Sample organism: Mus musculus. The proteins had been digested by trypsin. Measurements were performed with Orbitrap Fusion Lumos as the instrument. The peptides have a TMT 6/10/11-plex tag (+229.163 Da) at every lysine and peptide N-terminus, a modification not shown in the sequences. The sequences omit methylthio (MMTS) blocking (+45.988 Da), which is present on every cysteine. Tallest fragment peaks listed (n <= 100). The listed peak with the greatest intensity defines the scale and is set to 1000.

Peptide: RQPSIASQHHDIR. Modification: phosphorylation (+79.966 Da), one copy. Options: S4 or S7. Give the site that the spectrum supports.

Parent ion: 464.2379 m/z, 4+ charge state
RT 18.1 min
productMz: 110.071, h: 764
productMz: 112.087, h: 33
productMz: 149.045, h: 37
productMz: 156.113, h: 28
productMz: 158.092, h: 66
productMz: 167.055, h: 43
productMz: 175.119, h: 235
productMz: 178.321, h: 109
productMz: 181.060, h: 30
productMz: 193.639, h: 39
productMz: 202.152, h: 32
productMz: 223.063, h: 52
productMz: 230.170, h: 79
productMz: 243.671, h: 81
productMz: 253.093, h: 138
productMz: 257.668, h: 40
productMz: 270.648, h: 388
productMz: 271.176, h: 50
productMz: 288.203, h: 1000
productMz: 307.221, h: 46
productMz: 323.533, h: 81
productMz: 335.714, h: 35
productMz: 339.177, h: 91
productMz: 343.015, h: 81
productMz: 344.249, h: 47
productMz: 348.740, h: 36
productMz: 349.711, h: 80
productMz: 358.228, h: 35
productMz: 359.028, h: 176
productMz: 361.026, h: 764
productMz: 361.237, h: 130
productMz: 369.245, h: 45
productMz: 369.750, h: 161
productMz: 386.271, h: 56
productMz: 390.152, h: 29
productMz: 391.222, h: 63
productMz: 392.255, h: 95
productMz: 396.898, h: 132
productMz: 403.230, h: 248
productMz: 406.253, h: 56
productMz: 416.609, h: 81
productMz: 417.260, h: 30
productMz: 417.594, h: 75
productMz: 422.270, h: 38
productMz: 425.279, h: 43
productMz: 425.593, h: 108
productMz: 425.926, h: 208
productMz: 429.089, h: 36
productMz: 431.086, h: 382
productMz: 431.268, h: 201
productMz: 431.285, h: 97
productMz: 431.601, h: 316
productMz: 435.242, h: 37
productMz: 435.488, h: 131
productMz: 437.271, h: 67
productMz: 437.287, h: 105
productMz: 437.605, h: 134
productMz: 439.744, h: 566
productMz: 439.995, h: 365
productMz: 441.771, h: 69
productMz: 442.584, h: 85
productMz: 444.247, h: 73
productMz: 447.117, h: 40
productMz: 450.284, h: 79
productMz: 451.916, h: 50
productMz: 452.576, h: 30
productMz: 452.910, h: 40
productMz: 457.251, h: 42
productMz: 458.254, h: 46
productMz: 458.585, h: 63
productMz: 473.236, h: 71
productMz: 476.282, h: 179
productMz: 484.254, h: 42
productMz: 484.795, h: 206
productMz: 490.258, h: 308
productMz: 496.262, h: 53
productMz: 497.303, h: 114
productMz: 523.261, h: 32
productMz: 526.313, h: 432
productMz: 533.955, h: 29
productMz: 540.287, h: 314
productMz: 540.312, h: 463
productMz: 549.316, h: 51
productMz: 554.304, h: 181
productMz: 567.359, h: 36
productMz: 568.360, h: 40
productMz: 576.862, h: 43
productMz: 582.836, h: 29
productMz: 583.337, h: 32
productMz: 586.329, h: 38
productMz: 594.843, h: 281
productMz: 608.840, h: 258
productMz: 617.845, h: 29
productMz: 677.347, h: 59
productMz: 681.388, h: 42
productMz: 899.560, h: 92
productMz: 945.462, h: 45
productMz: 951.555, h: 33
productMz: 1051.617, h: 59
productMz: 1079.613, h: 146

What is seen for b4^2+ at 349.711, b5^2+ at 406.253 and b6^2+ at 441.771 fits S7 and does not fit S4. The peptide is RQPSIAS(ph)QHHDIR; the site is S7.

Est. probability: 99%
Fragment matches: 288.203 (y2) | 110.071 (Imm-H) | 439.744 (prec-H3PO4^4+) | 540.312 (b8-H3PO4^2+) | 270.648 (y4^2+) | 439.995 (prec-H3PO4^4+ isotope) | 540.287 (y4) | 608.840 (b9-H3PO4^2+) | 403.230 (y3) | 175.119 (y1) | 476.282 (b7-H3PO4^2+) | 1079.613 (b8-H3PO4) | 253.093 (internal HD) | 497.303 (b2-NH3) | 339.177 (y5^2+) | 349.711 (b4^2+) | 230.170 (intact tag) | 473.236 (y8-H3PO4^2+) | 441.771 (b6^2+) | 158.092 (y1-NH3) | 677.347 (y5) | 406.253 (b5^2+) | 386.271 (b1) | 271.176 (y2-NH3) | 945.462 (y8-H3PO4) | 681.388 (b4-NH3) | 257.668 (b2^2+) | 193.639 (b1^2+) | 112.087 (Imm-R-NH3) | 951.555 (b7-H3PO4) | 523.261 (y4-NH3) | 390.152 (internal HHD)